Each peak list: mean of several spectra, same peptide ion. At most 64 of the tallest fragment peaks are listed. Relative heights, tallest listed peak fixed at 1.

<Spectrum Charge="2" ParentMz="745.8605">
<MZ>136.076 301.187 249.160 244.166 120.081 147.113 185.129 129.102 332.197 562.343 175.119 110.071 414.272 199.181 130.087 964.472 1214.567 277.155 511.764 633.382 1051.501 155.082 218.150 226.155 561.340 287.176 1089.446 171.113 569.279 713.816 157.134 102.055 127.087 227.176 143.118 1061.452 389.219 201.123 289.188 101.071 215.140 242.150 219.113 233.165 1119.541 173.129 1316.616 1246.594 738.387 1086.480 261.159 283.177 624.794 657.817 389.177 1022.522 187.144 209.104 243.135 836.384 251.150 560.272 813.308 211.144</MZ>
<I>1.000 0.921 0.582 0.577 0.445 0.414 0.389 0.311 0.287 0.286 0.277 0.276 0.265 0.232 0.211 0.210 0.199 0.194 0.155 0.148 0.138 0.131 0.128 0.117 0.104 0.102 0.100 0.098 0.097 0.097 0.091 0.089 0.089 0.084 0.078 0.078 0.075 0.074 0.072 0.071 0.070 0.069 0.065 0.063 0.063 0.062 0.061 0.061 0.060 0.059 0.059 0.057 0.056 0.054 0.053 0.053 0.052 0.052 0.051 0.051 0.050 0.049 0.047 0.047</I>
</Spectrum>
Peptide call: YLYSPEGQEIAAK and a sodium ion in place of a proton (+21.982 Da), position not fixed by the fragments
Certainty: 99%
Protein: Sulfate-binding protein (sbp, P0AG78); Position in protein: 264-276
Peaks accounted for: imm Q 101.071, imm E 102.055, y1-H2O 129.102, y1-NH3 130.087, imm Y 136.076, y1 147.113, y2-NH3 201.123, y2 218.150, a2 249.160, b2 277.155, y3 289.188, y7 738.387, y9 964.472, y10 1051.501, a9 1061.452, b9 1089.446, y11 1214.567

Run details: Taxon: Escherichia coli. Ions fragmented via HCD.